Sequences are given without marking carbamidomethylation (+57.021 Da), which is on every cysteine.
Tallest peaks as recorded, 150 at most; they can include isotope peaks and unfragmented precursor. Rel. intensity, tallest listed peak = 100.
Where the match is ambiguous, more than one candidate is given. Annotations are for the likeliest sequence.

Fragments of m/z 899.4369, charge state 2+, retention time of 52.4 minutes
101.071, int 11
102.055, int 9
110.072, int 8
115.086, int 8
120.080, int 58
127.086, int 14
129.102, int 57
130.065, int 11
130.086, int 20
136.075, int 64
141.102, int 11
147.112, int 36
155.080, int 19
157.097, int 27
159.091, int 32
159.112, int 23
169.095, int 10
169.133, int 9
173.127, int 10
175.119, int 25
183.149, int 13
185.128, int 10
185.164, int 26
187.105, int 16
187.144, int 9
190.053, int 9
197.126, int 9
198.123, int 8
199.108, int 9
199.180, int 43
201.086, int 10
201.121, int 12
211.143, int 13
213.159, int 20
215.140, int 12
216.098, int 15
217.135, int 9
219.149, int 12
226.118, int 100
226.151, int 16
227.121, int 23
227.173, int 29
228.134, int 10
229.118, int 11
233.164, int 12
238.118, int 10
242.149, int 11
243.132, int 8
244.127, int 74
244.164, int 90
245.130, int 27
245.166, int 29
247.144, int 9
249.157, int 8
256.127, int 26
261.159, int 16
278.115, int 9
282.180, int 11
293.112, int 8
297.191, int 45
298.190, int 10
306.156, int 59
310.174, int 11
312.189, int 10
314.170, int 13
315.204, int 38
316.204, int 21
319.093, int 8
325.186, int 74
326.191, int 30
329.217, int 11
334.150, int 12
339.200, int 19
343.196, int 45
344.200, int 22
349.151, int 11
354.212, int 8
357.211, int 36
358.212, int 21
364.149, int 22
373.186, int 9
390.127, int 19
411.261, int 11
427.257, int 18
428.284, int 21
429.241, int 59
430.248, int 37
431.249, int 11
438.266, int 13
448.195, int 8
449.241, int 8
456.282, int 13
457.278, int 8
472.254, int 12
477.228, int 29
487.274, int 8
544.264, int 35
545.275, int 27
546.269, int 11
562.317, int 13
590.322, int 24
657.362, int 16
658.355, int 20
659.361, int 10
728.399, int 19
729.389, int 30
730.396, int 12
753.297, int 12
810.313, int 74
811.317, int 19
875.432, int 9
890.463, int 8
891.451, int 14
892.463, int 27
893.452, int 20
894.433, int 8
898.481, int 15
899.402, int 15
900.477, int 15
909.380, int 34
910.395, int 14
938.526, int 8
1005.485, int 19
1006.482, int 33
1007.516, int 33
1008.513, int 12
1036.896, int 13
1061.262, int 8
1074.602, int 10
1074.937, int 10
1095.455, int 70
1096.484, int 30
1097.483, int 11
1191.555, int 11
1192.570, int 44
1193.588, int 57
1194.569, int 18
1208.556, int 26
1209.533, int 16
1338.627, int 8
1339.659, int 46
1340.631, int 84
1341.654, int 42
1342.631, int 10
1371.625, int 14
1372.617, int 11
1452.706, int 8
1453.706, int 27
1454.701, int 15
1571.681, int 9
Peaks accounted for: y1 +R (175.119); y2 +M (306.156); y7 (753.297); y8 +G (810.313); y9 +V (909.380); y10 +W (1095.455); y11 +I (1208.556); y12 +Y (1371.625); y14 +AE (1571.681); b2 +II (227.173); b4 +AE (427.257); b5 +Y (590.322); a2 (199.180); a5 (562.317); imm(E) (102.055); imm(Y) (136.075); imm(W) (159.091); y8 13C (811.317); y12 13C (1372.617)
Potential peptides:
  IIAEYIWVGGSGMDMR (99%)
Error: +0.2 ppm | Backbone bonds with an ion: 9 of 15

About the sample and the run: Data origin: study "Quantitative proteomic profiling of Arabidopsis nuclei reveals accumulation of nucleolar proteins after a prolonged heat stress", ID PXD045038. The origin of the sample is Arabidopsis thaliana. Experimental condition: strain: Col-0; material: seedling nuclei; time: 15-day-old seedlings; medium: MS medium with 1% sucrose; extract: nuclear protein extract. Cleaved with trypsin. The instrument in this experiment was Q Exactive Plus.